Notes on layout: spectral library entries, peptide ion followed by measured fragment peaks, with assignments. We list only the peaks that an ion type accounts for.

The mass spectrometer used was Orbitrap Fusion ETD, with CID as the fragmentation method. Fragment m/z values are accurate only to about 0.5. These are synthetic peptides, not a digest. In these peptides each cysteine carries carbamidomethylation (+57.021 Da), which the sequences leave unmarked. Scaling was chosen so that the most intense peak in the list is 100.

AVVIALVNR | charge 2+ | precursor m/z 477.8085
143.1 6 a2
171.0 19 b2
175.0 6 y1
242.0 12 a3
270.1 32 b3
289.1 35 y2
383.3 32 b4
384.2 7 b4 M+1
388.1 61 y3
389.1 10 y3 M+1
392.8 38 y7 2+
454.3 57 b5
468.6 100 precursor-H2O 2+
501.3 54 y4
502.2 11 y4 M+1
539.3 6 a6
567.3 54 b6
568.3 13 b6 M+1
572.3 66 y5
573.2 11 y5 M+1
666.4 33 b7
667.4 10 b7 M+1
685.4 51 y6
686.3 15 y6 M+1
780.4 6 b8
784.5 57 y7
785.4 14 y7 M+1
Estimated confidence: very strong

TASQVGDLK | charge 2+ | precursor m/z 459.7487
145.0 5 a2
173.0 10 b2
388.2 3 b4
415.2 10 y4-NH3
432.2 16 y4
433.3 3 y4 M+1
450.8 100 precursor-H2O 2+
487.2 4 b5
531.2 8 y5
532.2 2 y5 M+1
746.3 41 y7
747.3 11 y7 M+1
772.3 3 b8
Estimated confidence: very strong